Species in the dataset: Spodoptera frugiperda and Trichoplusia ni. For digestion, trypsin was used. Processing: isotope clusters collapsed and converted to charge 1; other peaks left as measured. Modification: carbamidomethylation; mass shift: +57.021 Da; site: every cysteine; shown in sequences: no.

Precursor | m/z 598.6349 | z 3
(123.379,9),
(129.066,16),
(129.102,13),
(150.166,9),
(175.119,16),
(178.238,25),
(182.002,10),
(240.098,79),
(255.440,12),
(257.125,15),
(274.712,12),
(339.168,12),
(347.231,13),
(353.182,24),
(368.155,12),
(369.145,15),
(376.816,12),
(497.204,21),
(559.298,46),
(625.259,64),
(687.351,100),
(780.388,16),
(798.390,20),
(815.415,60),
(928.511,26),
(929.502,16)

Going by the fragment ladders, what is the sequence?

Precursor: m/z 598.6349; charge: 3+; neutral mass: 1792.883 Da.

The y series is read from the C-terminus and starts from water plus a proton (19.018):
y1 175.119: +156.101 = R
y? 559.298: +384.179 = a gap that this step does not resolve
y? 687.351: +128.053 = Q
y? 815.415: +128.064 = Q
y? 928.511: +113.096 = L/I
Last y ion to whole peptide (MH+): 865.38 = a gap that this step does not resolve

From the N-terminus, the b series, with one proton (1.007) as its origin:
b? 240.098: +239.091 = a gap that this step does not resolve
b? 369.145: +129.047 = E
b? 497.204: +128.059 = Q
b? 625.259: +128.055 = Q

Between the cleavages of b 625.259 and y 928.511, by the precursor mass: 241.13 = possibly L/I + Q

Together the steps give <gap 239.091>EQQ<gap 241.13>LQQ<gap 384.179>R, with each open stretch written as its mass. I and L are not distinguished.

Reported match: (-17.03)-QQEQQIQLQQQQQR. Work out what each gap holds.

(-17.03)-QQ accounts for the 239.091 gap (calc. 239.091).
IQ accounts for the 241.13 gap (calc. 241.143).
QQQ accounts for the 384.179 gap (calc. 384.176).
Its calculated mass is 1792.882 Da, and the precursor gives 1792.883.

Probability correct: 0.99
Peak annotations: y5 687.351; b2 240.098; b5 625.259; y6 815.415; y4 559.298; y7 928.511; b4 497.204; y6-NH3 798.390; y1 175.119; internal-QQ 257.125; b3 369.145